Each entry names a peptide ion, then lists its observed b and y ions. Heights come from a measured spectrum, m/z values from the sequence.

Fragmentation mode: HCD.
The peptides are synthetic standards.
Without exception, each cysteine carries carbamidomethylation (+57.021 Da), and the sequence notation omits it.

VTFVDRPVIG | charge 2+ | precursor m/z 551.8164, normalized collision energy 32
189.123 9 y2
201.123 25 b2
348.192 3 b3
359.698 1 b6 2+
385.245 2 y4
408.224 2 b7 2+
447.260 1 b4
451.758 2 y8 2+
457.758 1 b8 2+
502.282 1 y9 2+
541.346 10 y5
656.373 42 y6
718.388 4 b6
755.441 59 y7
815.441 7 b7
902.509 100 y8
914.509 15 b8
1003.557 25 y9

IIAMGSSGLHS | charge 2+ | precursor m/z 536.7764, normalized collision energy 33
106.050 5 y1
227.175 72 b2
243.109 47 y2
298.213 33 b3
356.193 4 y3
388.174 3 y8 2+
413.214 8 y4
480.234 1 y10 2+
500.246 9 y5
587.278 9 y6
644.300 50 y7
775.340 32 y8
846.377 100 y9
959.461 9 y10

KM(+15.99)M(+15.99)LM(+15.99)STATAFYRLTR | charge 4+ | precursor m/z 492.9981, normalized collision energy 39
175.119 100 y1
212.090 5 b3 2+
276.138 7 b2
276.167 4 y2
342.150 5 b5 2+
389.251 7 y3
423.173 26 b3
428.245 13 y6 2+
463.764 24 y7 2+
514.288 52 y8 2+
536.257 33 b4
549.806 68 y9 2+
565.275 4 b14 3+
565.285 4 y14 3+
600.330 25 y10 2+
643.846 39 y11 2+
847.424 6 y14 2+

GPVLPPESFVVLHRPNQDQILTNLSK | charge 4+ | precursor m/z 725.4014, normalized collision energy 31
147.113 5 y1
155.081 32 b2
234.145 9 y2
254.150 44 b3
347.229 3 y3
367.234 9 b4
461.272 1 y4
562.320 4 y5
675.404 4 y6
737.074 1 y19 3+
763.918 2 y13 2+
780.089 1 y20 3+
788.488 1 y7
812.440 16 y21 3+
813.445 3 b22 3+
813.462 3 b15 2+
832.447 9 y14 2+
844.790 100 y22 3+
888.989 8 y15 2+
915.508 2 y24 3+
916.546 3 y8
924.483 1 b9
938.524 7 y16 2+
988.058 5 y17 2+
1061.592 2 y18 2+
1105.108 6 y19 2+
1169.629 2 y20 2+
1218.156 10 y21 2+
1219.663 2 b22 2+

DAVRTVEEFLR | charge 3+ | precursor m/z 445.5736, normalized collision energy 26
175.119 7 y1
187.071 15 b2
218.139 4 y3 2+
221.624 1 b4 2+
272.148 3 b5 2+
286.140 1 b3
288.203 11 y2
321.682 2 b6 2+
347.182 1 y5 2+
386.203 2 b7 2+
435.271 23 y3
442.241 3 b4
450.725 1 b8 2+
525.291 24 y8 2+
543.289 14 b5
564.314 30 y4
574.825 100 y9 2+
610.343 7 y10 2+
642.357 15 b6
693.357 31 y5
771.400 9 b7
792.425 1 y6
893.473 1 y7
900.442 4 b8
1047.510 1 b9

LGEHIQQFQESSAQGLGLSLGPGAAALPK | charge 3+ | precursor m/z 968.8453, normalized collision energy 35
147.113 40 y1
171.113 23 b2
244.166 100 y2
357.250 27 y3
437.214 20 b4
541.275 31 b9 2+
550.298 38 b5
678.357 34 b6
724.435 58 y8
781.457 90 y9
806.416 49 b7
820.887 29 b15 2+
894.541 21 y10
953.484 41 b8
981.573 63 y11
1081.542 48 b9
1151.678 47 y13
1210.585 32 b10
1321.784 27 y15

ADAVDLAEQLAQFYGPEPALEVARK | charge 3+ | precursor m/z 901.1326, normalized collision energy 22
187.071 23 b2
258.108 100 b3
303.214 2 y2
357.177 56 b4
374.251 4 y3
442.272 20 y8 2+
472.204 31 b5
473.319 5 y4
555.319 14 y10 2+
583.830 51 y11 2+
585.288 43 b6
602.362 6 y5
656.325 26 b7
665.362 16 y12 2+
715.446 3 y6
738.896 21 y13 2+
785.368 11 b8
802.925 20 y14 2+
838.444 38 y15 2+
883.536 8 y8
894.986 19 y16 2+
913.426 10 b9
959.015 37 y17 2+
1023.536 46 y18 2+
1026.510 13 b10
1059.055 69 y19 2+
1097.547 6 b11
1115.597 26 y20 2+
1166.653 7 y11
1222.645 10 y22 2+
1225.606 5 b12
1258.163 7 y23 2+
1329.716 3 y12
1372.674 3 b13
1535.738 4 b14

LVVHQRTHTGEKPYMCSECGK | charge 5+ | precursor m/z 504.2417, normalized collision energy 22
147.113 9 y1
182.586 6 y3 2+
204.134 10 y2
213.160 100 b2
290.623 11 y5 2+
358.205 14 b9 3+
364.165 58 y3
370.639 17 y6 2+
436.159 6 y7 2+
486.280 23 b8 2+
493.208 42 y4
516.216 22 y13 3+
549.630 11 b14 3+
580.240 95 y5
593.310 38 b15 3+
646.654 26 b16 3+
675.665 24 b17 3+
690.305 20 y17 3+
718.679 8 b18 3+
723.297 19 y12 2+
735.991 14 y18 3+
740.270 36 y6